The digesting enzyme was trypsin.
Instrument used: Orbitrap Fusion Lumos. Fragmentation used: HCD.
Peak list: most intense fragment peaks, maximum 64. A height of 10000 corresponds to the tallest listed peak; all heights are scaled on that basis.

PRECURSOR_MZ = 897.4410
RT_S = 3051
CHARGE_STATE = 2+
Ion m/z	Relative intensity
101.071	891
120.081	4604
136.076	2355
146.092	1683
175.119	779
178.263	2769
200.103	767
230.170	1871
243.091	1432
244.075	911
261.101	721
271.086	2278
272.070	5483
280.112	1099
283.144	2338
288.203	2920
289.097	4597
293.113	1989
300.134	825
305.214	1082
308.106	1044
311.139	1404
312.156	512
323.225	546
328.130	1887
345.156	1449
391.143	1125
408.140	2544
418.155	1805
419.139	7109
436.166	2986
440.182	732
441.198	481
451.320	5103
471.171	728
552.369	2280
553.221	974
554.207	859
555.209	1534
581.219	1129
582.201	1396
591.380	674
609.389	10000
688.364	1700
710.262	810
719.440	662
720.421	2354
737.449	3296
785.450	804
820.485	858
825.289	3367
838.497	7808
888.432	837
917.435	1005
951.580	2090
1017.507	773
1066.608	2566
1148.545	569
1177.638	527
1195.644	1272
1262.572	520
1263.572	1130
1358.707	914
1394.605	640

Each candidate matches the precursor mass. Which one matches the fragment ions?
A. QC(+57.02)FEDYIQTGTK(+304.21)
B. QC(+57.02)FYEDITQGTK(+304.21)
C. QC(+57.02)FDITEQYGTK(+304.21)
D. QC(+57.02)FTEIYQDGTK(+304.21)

Select B (QC(+57.02)FYEDITQGTK(+304.21)).

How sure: confident
Labelled peaks:
ion	m/z
y1 +K(+304.21)	451.320
y2 +T	552.369
y3 +G	609.389
y4 +Q	737.449
y5 +T	838.497
y6 +I	951.580
y7 +D	1066.608
y8 +E	1195.644
y9 +Y	1358.707
b2 +QC(+57.02)	289.097
b3 +F	436.166
y3-H2O	591.380
y4-H2O	719.440
y4-NH3	720.421
y5-H2O	820.485
y8-H2O	1177.638
b2-H2O	271.086
b2-NH3	272.070
b3-H2O	418.155
b3-NH3	419.139
b4-H2O	581.219
b4-NH3	582.201
b5-H2O	710.262
b6-H2O	825.289
a1	101.071
a2	261.101
prec-H2O++	888.432
internal C(+57.02)F-CO	280.112
internal FY-CO	283.144
internal YE	293.113
internal C(+57.02)F	308.106
internal FY	311.139
internal YED	408.140
internal FYE	440.182
internal C(+57.02)FY	471.171
internal FYED	555.209
F immonium	120.081
Y immonium	136.076
intact tag	305.214